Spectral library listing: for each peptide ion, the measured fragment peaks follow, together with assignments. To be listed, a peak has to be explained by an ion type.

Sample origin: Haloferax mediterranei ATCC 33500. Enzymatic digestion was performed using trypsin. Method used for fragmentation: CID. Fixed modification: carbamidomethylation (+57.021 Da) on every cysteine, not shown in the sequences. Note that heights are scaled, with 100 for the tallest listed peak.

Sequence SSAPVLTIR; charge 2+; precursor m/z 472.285
mz 70.0644 intens 47 imm(P)
mz 72.0799 intens 39 imm(V)
mz 86.0955 intens 22 imm(L/I)
mz 157.0608 intens 13 b(2)-18
mz 158.0939 intens 14 y(1)-17
mz 169.0958 intens 59 int(AP)
mz 175.0685 intens 23 b(2)
mz 175.1166 intens 13 y(1)
mz 228.0955 intens 63 b(3)-18
mz 349.7312 intens 100 y(6)^2+
mz 385.2498 intens 48 y(7)^2+
mz 502.3333 intens 17 y(4)
mz 698.4589 intens 56 y(6)
mz 769.4860 intens 16 y(7)
mz 856.5128 intens 18 y(8)
Probability: 99%

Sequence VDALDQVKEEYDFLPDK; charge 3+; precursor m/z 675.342
mz 70.0652 intens 13 imm(P)
mz 72.0801 intens 100 imm(V)
mz 86.0963 intens 12 imm(L/I)
mz 102.0545 intens 10 imm(E)
mz 129.1005 intens 4 y(1)-18
mz 136.0757 intens 13 imm(Y)
mz 187.1065 intens 18 a(2)
mz 215.1014 intens 25 b(2)
mz 244.0916 intens 6 int(DQ)
mz 259.0889 intens 5 int(EE)
mz 286.1389 intens 11 b(3)
mz 359.1920 intens 26 y(3)
mz 499.7639 intens 5 b(9)^2+
mz 564.2767 intens 9 b(10)^2+
mz 734.3639 intens 4 y(6)
mz 776.8564 intens 4 b(13)^2+
mz 813.3825 intens 16 y(13)^2+
mz 869.9290 intens 6 y(14)^2+
mz 905.4495 intens 12 y(15)^2+
mz 962.9575 intens 14 y(16)^2+
Probability: 90%

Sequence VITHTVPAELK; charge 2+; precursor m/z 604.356
mz 72.0800 intens 88 imm(V)
mz 74.0592 intens 25 imm(T)
mz 84.0791 intens 26 imm(K-17)
mz 86.0951 intens 77 imm(L/I)
mz 110.0713 intens 27 imm(H)
mz 129.1003 intens 22 y(1)-18
mz 130.0858 intens 64 y(1)-17
mz 147.1119 intens 77 y(1)
mz 185.1652 intens 88 a(2)
mz 213.1574 intens 41 b(2)
mz 239.1134 intens 30 int(TH)
mz 260.1940 intens 70 y(2)
mz 447.7553 intens 57 y(8)^2+
mz 451.2671 intens 43 b(4)
mz 489.2711 intens 51 y(9)-18^2+
mz 498.2766 intens 100 y(9)^2+
mz 557.3249 intens 47 y(5)
mz 595.3514 intens 54 parent-18^2+
mz 651.3727 intens 61 b(6)
mz 757.4449 intens 44 y(7)
mz 894.4980 intens 25 y(8)
mz 948.5102 intens 40 b(9)
mz 995.5460 intens 40 y(9)
Probability: 99%